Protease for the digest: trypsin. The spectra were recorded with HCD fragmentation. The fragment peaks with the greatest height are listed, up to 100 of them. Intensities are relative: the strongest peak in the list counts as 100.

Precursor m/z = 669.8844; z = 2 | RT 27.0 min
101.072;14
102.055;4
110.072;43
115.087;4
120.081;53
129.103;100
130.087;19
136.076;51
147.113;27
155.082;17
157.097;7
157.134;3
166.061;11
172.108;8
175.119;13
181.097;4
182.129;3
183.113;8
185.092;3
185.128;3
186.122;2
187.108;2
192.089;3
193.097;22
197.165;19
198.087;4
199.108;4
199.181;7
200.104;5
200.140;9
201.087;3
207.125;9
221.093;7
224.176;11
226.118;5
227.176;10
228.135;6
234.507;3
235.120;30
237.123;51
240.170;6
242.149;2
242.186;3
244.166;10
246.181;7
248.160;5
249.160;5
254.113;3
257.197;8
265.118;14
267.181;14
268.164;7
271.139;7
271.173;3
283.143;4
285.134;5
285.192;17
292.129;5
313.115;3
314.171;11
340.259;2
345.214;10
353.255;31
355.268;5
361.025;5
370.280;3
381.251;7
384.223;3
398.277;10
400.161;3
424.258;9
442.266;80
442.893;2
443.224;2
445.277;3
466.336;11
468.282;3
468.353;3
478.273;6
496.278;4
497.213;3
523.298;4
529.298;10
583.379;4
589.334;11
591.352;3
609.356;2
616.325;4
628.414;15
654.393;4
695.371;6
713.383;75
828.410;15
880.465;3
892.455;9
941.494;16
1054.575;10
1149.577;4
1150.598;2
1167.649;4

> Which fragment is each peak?
y1 = 147.113; y2 = 248.160; y3 = 345.214; y4 = 442.266; y5 = 529.298; y6 = 616.325; y7 = 713.383; y8 = 828.410; y9 = 941.494; y10 = 1054.575; b1 = 172.108; b2 = 285.192; b3 = 398.277; y1-18 = 129.103; y1-17 = 130.087; y4-18 = 424.258; y7-18 = 695.371; b2-18 = 267.181; b2-17 = 268.164; b3-17 = 381.251; b5-17 = 609.356; a2 = 257.197; a3 = 370.280; internal-LLL = 340.259

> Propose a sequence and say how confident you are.
[+43.0058]-KLLLDPSSPPTK [0.99]

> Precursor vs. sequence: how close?
Taking 669.8850 as the calculated m/z, the error equals -0.9 ppm.

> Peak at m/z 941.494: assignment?
mz=941.494; ion=y9; description=the last 9 residues (LDPSSPPTK), charge 1+

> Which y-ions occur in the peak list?
y1, y2, y3, y4, y5, y6, y7, y8, y9 and y10.